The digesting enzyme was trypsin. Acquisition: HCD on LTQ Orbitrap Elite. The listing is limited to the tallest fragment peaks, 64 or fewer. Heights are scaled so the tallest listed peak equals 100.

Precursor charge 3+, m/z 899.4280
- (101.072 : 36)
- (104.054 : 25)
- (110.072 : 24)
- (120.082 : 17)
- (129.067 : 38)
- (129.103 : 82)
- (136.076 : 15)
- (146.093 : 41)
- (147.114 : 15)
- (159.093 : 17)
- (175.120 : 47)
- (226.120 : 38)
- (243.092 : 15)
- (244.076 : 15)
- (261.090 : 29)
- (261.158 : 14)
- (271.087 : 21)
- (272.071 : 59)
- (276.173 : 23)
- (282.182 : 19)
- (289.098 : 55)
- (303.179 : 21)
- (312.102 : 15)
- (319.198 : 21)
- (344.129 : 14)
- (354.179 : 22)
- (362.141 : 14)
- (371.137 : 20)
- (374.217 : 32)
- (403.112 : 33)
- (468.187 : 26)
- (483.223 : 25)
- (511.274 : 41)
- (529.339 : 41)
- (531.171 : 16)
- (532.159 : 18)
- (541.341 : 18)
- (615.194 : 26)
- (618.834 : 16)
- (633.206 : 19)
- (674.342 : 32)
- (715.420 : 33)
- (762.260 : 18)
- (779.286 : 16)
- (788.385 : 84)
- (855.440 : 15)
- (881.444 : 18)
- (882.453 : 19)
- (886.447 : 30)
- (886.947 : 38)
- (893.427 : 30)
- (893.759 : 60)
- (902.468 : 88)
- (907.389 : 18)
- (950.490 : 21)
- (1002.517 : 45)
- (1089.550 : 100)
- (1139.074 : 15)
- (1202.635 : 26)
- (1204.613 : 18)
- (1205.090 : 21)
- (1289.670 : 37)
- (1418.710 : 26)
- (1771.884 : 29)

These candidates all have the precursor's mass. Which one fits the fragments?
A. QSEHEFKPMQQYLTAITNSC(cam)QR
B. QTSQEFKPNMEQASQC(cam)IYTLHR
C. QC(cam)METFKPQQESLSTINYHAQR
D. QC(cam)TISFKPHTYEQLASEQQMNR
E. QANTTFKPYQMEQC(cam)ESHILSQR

Option C: QC(cam)METFKPQQESLSTINYHAQR. How many b and y ions match? 2 for A, 1 for B, 16 for C, 2 for D and 2 for E.

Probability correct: 0.99
Annotation: 101.072: a1 | 104.054: imm M | 110.072: imm H | 120.082: imm F | 136.076: imm Y | 175.120: y1 | 226.120: internal PQ | 261.090: internal ME | 271.087: b2-H2O | 272.071: b2-NH3 | 276.173: internal FK | 289.098: b2 | 303.179: y2 | 344.129: internal MET-H2O | 354.179: internal PQQ | 362.141: internal MET | 374.217: y3 | 403.112: b3-NH3 | 483.223: internal PQQE | 511.274: y4 | 531.171: b4-H2O | 532.159: b4-NH3 | 633.206: b5-NH3 | 674.342: y5 | 779.286: b6-H2O | 788.385: y6 | 886.447: y15^2 | 886.947: y15^2 M+1 | 893.427: p-H2O^3 | 893.759: p-NH3^3 | 907.389: b7-H2O | 950.490: y16^2 | 1002.517: y8 | 1089.550: y9 | 1139.074: y19^2 | 1202.635: y10 | 1289.670: y11 | 1418.710: y12 | 1771.884: y15